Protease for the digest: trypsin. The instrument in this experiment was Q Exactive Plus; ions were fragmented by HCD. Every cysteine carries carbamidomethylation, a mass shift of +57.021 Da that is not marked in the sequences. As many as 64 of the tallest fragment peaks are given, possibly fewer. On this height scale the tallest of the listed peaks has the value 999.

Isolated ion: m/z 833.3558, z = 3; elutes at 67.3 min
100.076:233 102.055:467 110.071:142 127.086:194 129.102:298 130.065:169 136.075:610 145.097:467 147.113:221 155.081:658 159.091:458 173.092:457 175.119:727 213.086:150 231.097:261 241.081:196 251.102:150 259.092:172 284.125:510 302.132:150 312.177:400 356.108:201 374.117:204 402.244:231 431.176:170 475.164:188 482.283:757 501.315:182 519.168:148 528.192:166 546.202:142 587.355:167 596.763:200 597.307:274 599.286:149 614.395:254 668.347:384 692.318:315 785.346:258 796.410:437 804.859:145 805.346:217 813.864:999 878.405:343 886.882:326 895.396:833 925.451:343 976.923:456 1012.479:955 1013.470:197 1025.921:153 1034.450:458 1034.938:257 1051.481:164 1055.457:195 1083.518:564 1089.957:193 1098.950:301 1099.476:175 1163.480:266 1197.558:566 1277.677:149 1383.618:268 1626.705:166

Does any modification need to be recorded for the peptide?
The answer is no.

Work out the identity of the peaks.
175.12,y(1) +R
312.18,y(2) +H
482.28,y(4) +GL
597.31,y(5) +D
668.35,y(6) +A
796.41,y(7) +Q
925.45,y(8) +E
1012.48,y(9) +S
1083.52,y(10) +A
1197.56,y(11) +N
599.29,y(11)²⁺
1383.62,y(12) +W
692.32,y(12)²⁺
785.35,y(14)²⁺ +GE
1626.71,y(15) +G
813.86,y(15)²⁺
895.40,y(16)²⁺ +Y
976.92,y(17)²⁺ +Y
1034.45,y(18)²⁺ +D
1098.95,y(19)²⁺ +E
1163.48,y(20)²⁺ +E
173.09,b(2) +AT
302.13,b(3) +E
431.18,b(4) +E
546.20,b(5) +D
804.86,y(15)-H2O²⁺
805.35,y(15)-NH3²⁺
886.88,y(16)-NH3²⁺
1025.92,y(18)-NH3²⁺
1089.96,y(19)-H2O²⁺
155.08,b(2)-H2O
284.13,b(3)-H2O
528.19,b(5)-H2O
145.10,a(2)
213.09,internal-TE-H2O
231.10,internal-TE
241.08,internal-EE-H2O
259.09,internal-EE
356.11,internal-EED-H2O
374.12,internal-EED
475.16,internal-TEED
102.06,imm. E
110.07,imm. H
136.08,imm. Y
159.09,imm. W

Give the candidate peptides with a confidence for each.
ATEEDYYGGEWNASEQADGLHR
Confidence: very strong, 99%